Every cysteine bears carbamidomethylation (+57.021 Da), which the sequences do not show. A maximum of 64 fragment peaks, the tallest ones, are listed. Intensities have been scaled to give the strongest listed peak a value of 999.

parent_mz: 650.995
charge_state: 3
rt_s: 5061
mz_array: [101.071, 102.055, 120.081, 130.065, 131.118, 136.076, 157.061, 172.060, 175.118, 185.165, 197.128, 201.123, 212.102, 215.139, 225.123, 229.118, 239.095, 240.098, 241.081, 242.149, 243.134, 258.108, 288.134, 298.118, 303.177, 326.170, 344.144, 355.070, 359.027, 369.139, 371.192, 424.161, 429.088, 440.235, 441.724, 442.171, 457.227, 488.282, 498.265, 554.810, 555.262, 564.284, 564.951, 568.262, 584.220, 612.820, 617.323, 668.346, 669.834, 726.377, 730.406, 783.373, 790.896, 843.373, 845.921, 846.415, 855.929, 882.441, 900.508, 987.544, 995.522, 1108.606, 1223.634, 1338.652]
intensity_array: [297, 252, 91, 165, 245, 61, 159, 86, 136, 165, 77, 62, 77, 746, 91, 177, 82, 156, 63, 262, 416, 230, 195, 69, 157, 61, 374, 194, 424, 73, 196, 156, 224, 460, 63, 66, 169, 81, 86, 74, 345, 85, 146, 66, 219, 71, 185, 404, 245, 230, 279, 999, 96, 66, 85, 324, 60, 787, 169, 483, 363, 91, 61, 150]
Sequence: LQQ(deam)ELDDLLVDLDHQR, probability 55%; or LQ(deam)QELDDLLVDLDHQR, probability 45%
The site of the modification is ambiguous.
Protein match: Myosin-9 (Myh9, Q8VDD5)
Residues: 1418-1433
Species: Mus musculus
Identified fragments, taking the likeliest candidate:
| m/z | ion |
|---|---|
| 175.118 | y1 |
| 303.177 | y2 |
| 440.235 | y3 |
| 555.262 | y4 |
| 668.346 | y5 |
| 783.373 | y6 |
| 882.441 | y7 |
| 441.724 | y7^2 |
| 995.522 | y8 |
| 498.265 | y8^2 |
| 1108.606 | y9 |
| 554.810 | y9^2 |
| 1223.634 | y10 |
| 1338.652 | y11 |
| 669.834 | y11^2 |
| 726.377 | y12^2 |
| 790.896 | y13^2 |
| 242.149 | b2 |
| 371.192 | b3 |
| 843.373 | b7 |
| 846.415 | y14-18^2 |
| 225.123 | b2-17 |
| 201.123 | LD-28 internal |
| 215.139 | EL-28 internal |
| 229.118 | LD internal |
| 243.134 | EL internal |
| 258.108 | QQ(deam) internal |
| 344.144 | LDD internal |
| 457.227 | LDDL internal |
| 101.071 | immonium Q |
| 102.055 | immonium E |

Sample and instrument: The sample is from Mus musculus. Experimental condition: material: brain lysate; extract: RNA pulldown eluate (biotin elution). The proteins had been digested by trypsin. MS/MS acquired on Q Exactive HF.